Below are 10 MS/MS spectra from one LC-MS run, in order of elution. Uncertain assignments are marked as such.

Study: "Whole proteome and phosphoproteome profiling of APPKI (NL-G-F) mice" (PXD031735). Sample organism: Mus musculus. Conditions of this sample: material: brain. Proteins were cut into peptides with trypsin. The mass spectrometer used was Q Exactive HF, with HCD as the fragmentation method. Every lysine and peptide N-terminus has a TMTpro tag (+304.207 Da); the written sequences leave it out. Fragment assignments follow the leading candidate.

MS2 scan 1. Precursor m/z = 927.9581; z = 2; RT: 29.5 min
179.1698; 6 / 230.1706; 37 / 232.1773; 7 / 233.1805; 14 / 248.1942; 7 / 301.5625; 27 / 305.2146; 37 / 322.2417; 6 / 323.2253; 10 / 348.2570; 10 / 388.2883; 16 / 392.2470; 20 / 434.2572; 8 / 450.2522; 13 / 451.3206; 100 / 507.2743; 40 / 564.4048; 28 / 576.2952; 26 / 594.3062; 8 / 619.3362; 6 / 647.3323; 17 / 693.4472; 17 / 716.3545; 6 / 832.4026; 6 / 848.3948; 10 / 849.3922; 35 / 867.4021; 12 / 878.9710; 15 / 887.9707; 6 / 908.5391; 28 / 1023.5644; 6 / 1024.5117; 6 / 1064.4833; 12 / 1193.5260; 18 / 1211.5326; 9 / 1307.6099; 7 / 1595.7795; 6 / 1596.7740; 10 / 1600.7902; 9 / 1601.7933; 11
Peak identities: y(1) +K (451.3206), y(2) +I (564.4048), y(3) +E (693.4472), y(5) +SQ (908.5391), y(6) +D (1023.5644), b(1) +S (392.2470), b(2) +D (507.2743), b(3) +S (594.3062), b(3)-H2O (576.2952), b(4)-H2O (647.3323), b(6)-H3PO4 (849.3922), b(8)-H3PO4 (1064.4833), b(9)-H3PO4 (1193.5260), precursor-H3PO4 2+ (878.9710), tag ion (305.2146)
Match: SDSAS(+79.97)DSQEIK
How sure: very likely
Close rivals: SDS(+79.97)ASDSQEIK [long shot]
Precursor error: +6.0 ppm; Share of listed intensity explained: 60%; Observed mass: 1853.902 Da; Order not shown by the fragments: A4-S5, S7-Q8

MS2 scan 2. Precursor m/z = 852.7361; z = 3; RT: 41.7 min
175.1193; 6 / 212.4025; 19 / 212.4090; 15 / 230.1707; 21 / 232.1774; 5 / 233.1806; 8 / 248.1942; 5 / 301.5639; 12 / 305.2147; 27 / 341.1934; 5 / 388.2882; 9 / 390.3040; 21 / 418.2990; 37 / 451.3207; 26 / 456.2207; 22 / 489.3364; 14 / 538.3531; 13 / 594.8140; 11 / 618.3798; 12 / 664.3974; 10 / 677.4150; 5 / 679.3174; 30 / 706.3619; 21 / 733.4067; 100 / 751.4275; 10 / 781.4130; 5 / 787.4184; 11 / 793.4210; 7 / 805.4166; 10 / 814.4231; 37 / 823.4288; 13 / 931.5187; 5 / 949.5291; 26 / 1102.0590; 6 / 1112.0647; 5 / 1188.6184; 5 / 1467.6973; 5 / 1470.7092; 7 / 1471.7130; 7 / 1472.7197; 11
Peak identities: y(1) +K (451.3207), y(2) +S (538.3531), b(1) +I (418.2990), b(2) +A (489.3364), b(3) +E (618.3798), b(4) +D (733.4067), b(8) (1188.6184), b(8) 2+ (594.8140), y(4)-H3PO4 (664.3974), y(5)-H3PO4 (751.4275), y(7)-H3PO4 (949.5291), b(11)-H3PO4 2+ (706.3619), b(13)-H3PO4 2+ (805.4166), a(1) (390.3040), internal PSR (341.1934), internal DPSR (456.2207), tag ion (305.2147)
Match: IAEDPSRDGPS(+79.97)PTSGS(+79.97)SK
How sure: likely
Close rivals: IAEDPSRDGPS(+79.97)PTS(+79.97)GSSK [long shot]
Observed mass: 2555.186 Da

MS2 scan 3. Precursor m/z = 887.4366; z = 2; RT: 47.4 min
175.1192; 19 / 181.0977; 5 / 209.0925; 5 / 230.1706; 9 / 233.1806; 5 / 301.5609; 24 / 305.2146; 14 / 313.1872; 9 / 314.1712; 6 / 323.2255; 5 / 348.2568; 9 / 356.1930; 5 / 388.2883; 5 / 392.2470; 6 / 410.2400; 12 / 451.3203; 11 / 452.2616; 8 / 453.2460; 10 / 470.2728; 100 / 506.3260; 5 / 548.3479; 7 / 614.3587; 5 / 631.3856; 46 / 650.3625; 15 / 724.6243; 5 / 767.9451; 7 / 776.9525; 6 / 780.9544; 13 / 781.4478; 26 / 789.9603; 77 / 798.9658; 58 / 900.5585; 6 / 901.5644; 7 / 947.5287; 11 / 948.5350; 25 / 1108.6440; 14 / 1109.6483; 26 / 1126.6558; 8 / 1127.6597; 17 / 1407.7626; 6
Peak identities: y(1) +R (175.1192), y(4) +PPT (470.2728), b(1) +S (392.2470), b(2) +R (548.3479), y(3)-NH3 (356.1930), y(4)-H2O (452.2616), y(4)-NH3 (453.2460), y(6)-H3PO4 (650.3625), y(9)-H3PO4 (947.5287), b(3)-H3PO4 (631.3856), tag ion (305.2146)
Match: SRT(+79.97)PSLPT(+79.97)PPTR
How sure: likely
Close rivals: SRT(+79.97)PS(+79.97)LPTPPTR [long shot]
Observed mass: 1772.859 Da

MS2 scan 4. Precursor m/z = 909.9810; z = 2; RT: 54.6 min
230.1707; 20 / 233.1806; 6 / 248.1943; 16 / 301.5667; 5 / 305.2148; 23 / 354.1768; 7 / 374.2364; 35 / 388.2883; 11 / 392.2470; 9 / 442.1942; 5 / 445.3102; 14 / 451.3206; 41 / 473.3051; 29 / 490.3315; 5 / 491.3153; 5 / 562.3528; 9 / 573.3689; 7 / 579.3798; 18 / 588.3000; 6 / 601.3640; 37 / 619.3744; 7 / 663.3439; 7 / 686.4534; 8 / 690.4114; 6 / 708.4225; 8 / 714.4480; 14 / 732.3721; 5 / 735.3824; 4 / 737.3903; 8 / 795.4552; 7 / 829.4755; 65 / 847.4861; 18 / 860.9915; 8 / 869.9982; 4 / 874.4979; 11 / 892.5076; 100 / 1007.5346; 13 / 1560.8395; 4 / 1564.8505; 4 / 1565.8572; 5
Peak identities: y(1) +K (451.3206), y(2) +Q (579.3798), y(3) +E (708.4225), y(4) +S (795.4552), y(5) +P (892.5076), y(6) +D (1007.5346), y(2)-NH3 (562.3528), y(3)-H2O (690.4114), y(5)-H2O (874.4979), b(2)-H3PO4 (473.3051), b(3)-H3PO4 (601.3640), b(4)-H3PO4 (714.4480), b(5)-H3PO4 (829.4755), precursor-H3PO4 2+ (860.9915), internal PSEQ (442.1942), tag ion (305.2148)
Match: S(+79.97)VQIDPSEQK
How sure: near certain
Close rivals: none
Precursor error: +2.9 ppm; Share of listed intensity explained: 64%; Observed mass: 1817.947 Da; Order not shown by the fragments: S1-I4

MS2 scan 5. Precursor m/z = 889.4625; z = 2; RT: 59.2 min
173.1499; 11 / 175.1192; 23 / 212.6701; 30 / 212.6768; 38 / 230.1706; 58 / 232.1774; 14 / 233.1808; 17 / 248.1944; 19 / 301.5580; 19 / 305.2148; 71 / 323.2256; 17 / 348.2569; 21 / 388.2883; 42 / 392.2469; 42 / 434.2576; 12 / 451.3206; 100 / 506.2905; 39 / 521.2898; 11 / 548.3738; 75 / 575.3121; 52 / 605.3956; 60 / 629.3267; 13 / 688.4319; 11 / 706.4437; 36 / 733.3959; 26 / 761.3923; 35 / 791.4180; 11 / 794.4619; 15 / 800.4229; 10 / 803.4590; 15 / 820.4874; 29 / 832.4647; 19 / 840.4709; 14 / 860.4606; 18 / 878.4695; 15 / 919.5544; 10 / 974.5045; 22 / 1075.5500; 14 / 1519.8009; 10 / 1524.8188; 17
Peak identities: y(1) +K (451.3206), y(2) +P (548.3738), y(3) +G (605.3956), y(4) +T (706.4437), y(5) +N (820.4874), y(6) +V (919.5544), b(1) +S (392.2469), b(2) +N (506.2905), y(4)-H2O (688.4319), y(5)-NH3 (803.4590), b(3)-H3PO4 (575.3121), b(4)-H3PO4 (761.3923), b(5)-H3PO4 (860.4606), b(6)-H3PO4 (974.5045), b(7)-H3PO4 (1075.5500), precursor-H3PO4 2+ (840.4709), tag ion (305.2148)
Match: SNS(+79.97)WVNTGPK
How sure: near certain
Close rivals: none
Precursor error: +2.7 ppm; Share of listed intensity explained: 58%; Observed mass: 1776.910 Da; Order not shown by the fragments: S3-W4

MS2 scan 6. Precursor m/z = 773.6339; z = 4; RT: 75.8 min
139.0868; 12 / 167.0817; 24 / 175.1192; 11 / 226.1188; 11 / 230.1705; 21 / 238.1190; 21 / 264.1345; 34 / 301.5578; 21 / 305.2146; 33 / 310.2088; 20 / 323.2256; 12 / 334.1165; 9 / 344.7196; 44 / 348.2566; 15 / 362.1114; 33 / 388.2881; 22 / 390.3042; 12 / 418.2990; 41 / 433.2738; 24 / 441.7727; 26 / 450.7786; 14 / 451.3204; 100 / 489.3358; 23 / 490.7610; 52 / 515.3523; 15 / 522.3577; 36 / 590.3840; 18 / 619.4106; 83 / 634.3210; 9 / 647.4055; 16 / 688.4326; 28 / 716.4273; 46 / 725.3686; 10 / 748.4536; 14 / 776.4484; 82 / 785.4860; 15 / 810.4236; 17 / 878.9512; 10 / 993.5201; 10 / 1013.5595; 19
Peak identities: y(1) +K (451.3204), y(2) +A (522.3577), y(3) +P (619.4106), y(3) 2+ (310.2088), y(6) 2+ +PPS(+79.97) (490.7610), b(1) +L (418.2990), b(2) +A (489.3358), b(3) +T (590.3840), b(4) +G (647.4055), b(5) +E (776.4484), y(4)-H3PO4 (688.4326), y(4)-H3PO4 2+ (344.7196), y(5)-H3PO4 (785.4860), y(6)-H3PO4 2+ (441.7727), b(8)-H3PO4 (1013.5595), b(12)-H3PO4 2+ (725.3686), b(14)-H3PO4 2+ (810.4236), b(15)-H3PO4 2+ (878.9512), a(1) (390.3042), a(5) (748.4536), internal PPS(+79.97) (362.1114), tag ion (305.2146)
Match: LATGEPAS(+79.97)PHDSLGHSGLPPS(+79.97)PAK
How sure: very likely
Close rivals: LATGEPASPHDS(+79.97)LGHSGLPPS(+79.97)PAK [long shot]
Precursor error: -0.3 ppm; Share of listed intensity explained: 69%; Observed mass: 3090.506 Da; Order not shown by the fragments: P6-L18, P19-S21

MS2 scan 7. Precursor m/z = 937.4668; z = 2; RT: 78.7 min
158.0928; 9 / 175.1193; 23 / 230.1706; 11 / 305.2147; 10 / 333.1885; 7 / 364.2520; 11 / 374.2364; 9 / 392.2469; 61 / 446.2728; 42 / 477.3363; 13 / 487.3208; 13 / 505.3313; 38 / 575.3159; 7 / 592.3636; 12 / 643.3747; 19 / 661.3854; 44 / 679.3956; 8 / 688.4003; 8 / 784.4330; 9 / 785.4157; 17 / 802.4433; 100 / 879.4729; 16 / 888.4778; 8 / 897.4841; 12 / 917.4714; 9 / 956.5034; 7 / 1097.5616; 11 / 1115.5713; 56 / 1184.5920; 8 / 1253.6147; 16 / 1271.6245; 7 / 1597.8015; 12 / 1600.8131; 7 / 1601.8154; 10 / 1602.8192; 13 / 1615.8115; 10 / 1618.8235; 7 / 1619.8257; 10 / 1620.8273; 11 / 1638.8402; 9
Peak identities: y(1) +R (175.1193), y(3) +SA (333.1885), y(4) +L (446.2728), y(5) +E (575.3159), y(6) +L (688.4003), y(7) +N (802.4433), y(8) +D (917.4714), y(10) +PT (1115.5713), b(1) +S (392.2469), b(2) +L (505.3313), b(3) +S (592.3636), y(1)-NH3 (158.0928), y(7)-H2O (784.4330), y(7)-NH3 (785.4157), y(10)-H2O (1097.5616), y(11)-H3PO4 (1184.5920), y(12)-H3PO4 (1271.6245), b(2)-H2O (487.3208), b(4)-H3PO4 (661.3854), a(1) (364.2520), a(2) (477.3363), precursor-H3PO4 2+ (888.4778), tag ion (305.2147)
Match: SLSS(+79.97)PTDNLELSAR
How sure: very likely
Close rivals: none
Precursor error: +1.9 ppm; Share of listed intensity explained: 74%; Observed mass: 1872.919 Da; Order not shown by the fragments: P5-T6, S12-A13

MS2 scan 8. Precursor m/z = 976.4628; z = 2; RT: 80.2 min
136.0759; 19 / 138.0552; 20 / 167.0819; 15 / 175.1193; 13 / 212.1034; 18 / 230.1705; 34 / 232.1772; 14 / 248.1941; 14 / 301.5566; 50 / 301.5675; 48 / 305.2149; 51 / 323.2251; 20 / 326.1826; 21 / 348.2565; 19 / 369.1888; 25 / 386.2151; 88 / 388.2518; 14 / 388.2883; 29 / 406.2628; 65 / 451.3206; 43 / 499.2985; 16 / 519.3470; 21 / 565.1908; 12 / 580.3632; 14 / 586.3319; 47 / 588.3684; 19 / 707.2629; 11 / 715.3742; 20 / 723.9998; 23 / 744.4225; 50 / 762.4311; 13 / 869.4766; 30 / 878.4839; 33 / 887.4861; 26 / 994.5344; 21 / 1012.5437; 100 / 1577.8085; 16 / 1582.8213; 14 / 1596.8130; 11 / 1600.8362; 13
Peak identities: y(1) +R (175.1193), y(4) +PGG (386.2151), y(5) +L (499.2985), y(6) +S (586.3319), y(7) +E (715.3742), y(10) +PSI (1012.5437), b(1) +T (406.2628), b(2) +I (519.3470), y(4)-NH3 (369.1888), y(10)-H2O (994.5344), b(3)-H3PO4 (588.3684), internal PGG (212.1034), tag ion (305.2149)
Match: TIS(+79.97)SS(+79.97)PSIESLPGGR
How sure: toss-up
Close rivals: TISS(+79.97)S(+79.97)PSIESLPGGR [long shot]; TIS(+79.97)SSPS(+79.97)IESLPGGR [long shot]; TIS(+79.97)S(+79.97)SPSIESLPGGR [long shot]
Observed mass: 1950.911 Da

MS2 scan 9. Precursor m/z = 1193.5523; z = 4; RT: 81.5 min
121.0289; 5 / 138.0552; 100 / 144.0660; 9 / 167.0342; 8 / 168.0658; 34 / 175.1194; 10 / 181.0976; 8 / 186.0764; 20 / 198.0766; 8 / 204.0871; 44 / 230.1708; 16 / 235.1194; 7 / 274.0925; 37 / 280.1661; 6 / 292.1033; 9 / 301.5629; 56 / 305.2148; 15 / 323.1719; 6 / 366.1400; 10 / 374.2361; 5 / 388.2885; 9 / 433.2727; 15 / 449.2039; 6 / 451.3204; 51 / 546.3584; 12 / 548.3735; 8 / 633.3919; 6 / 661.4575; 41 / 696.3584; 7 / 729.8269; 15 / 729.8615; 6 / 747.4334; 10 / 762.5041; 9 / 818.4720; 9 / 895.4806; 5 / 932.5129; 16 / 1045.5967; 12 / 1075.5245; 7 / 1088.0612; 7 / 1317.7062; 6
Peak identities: y(1) +K (451.3204), y(3) +PI (661.4575), y(4) +T (762.5041), b(1) +Q (433.2727), b(2) +L (546.3584), b(3) +S (633.3919), b(4) +N (747.4334), b(5) +A (818.4720), b(6) +N (932.5129), b(7) +I (1045.5967), b(10) +GQS (1317.7062), tag ion (305.2148)
Match: QLSNANIGQSPHTDDHS(+79.97)DT(+79.97)DHEEDRDNQQFLTPIK
How sure: long shot
Close rivals: QLSNANIGQSPHT(+79.97)DDHS(+79.97)DTDHEEDRDNQQFLTPIK [long shot]; QLSNANIGQS(+79.97)PHTDDHS(+79.97)DTDHEEDRDNQQFLTPIK [long shot]; QLSNANIGQSPHT(+79.97)DDHSDT(+79.97)DHEEDRDNQQFLTPIK [long shot]
Observed mass: 4770.180 Da

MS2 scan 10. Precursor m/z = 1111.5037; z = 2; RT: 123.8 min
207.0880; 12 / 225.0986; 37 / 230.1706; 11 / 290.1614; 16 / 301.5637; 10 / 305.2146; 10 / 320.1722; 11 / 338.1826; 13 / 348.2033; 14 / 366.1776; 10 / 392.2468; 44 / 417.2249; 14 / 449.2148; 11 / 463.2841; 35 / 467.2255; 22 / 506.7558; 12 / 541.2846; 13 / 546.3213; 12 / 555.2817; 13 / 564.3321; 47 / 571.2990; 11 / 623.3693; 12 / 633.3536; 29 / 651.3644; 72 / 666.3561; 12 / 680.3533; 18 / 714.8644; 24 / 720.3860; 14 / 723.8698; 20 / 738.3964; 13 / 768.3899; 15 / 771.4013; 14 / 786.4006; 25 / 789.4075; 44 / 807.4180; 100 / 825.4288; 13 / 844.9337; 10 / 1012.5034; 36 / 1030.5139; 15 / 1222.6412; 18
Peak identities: y(7) (786.4006), b(1) +S (392.2468), b(2) +A (463.2841), b(3) +T (564.3321), b(4) +S (651.3644), b(5) +S (738.3964), y(7)-H2O (768.3899), b(3)-H2O (546.3213), b(4)-H2O (633.3536), b(5)-H2O (720.3860), b(6)-H3PO4 (807.4180), a(4) (623.3693), internal HS-H2O (207.0880), internal HS (225.0986), internal LHS-H2O (320.1722), internal LHS (338.1826), internal PLH (348.2033), internal HSLE (467.2255), tag ion (305.2146)
Match: SATSSS(+79.97)PGS(+79.97)PLHSLETSL
How sure: toss-up
Close rivals: SATSSSPGS(+79.97)PIHSLETS(+79.97)L [long shot]; SATSSSPGS(+79.97)PIHSLET(+79.97)SL [long shot]; SATSSSPGS(+79.97)PIHS(+79.97)LETSL [long shot]
Observed mass: 2220.993 Da